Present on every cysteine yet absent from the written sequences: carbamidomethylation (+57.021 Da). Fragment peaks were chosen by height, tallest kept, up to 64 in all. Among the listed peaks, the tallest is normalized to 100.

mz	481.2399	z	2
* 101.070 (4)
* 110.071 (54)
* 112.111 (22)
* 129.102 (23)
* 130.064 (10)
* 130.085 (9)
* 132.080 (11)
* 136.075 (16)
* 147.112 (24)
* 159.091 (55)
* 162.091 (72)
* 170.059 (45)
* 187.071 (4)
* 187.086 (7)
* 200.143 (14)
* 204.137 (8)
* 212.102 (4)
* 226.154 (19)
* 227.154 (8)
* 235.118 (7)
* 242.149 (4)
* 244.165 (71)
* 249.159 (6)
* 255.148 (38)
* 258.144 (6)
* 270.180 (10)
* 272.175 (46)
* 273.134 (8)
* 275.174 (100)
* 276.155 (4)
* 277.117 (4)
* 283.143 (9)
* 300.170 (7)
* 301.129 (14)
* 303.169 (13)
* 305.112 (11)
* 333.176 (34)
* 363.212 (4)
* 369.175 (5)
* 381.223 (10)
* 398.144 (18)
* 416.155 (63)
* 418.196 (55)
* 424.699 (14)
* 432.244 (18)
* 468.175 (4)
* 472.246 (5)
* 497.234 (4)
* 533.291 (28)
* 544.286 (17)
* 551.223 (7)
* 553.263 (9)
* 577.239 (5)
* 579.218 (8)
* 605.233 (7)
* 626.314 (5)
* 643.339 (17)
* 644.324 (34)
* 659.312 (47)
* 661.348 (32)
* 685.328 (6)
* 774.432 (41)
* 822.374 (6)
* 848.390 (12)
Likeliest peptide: [Delta:H(2)C(2)]-LYDYHPK
Match confidence: moderate
Observed mass: 960.465 Da
Ion assignments: 110.071: immonium H | 112.111: a1 | 129.102: y1-H2O | 130.085: y1-NH3 | 136.075: immonium Y | 147.112: y1 | 226.154: y2-H2O | 244.165: y2 | 275.174: a2 | 303.169: b2 | 363.212: y3-H2O | 381.223: y3 | 416.155: int. DYH | 418.196: b3 | 544.286: y4 | 579.218: int. YDYH | 659.312: y5 | 822.374: y6

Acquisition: Species sampled: Flavobacterium johnsoniae UW101. Sample details: strain: UW101; material: soluble fraction; extract: SDS-PAGE gel bands, trypsin digest. For digestion, trypsin was used. The measurements were made on Orbitrap Fusion Lumos.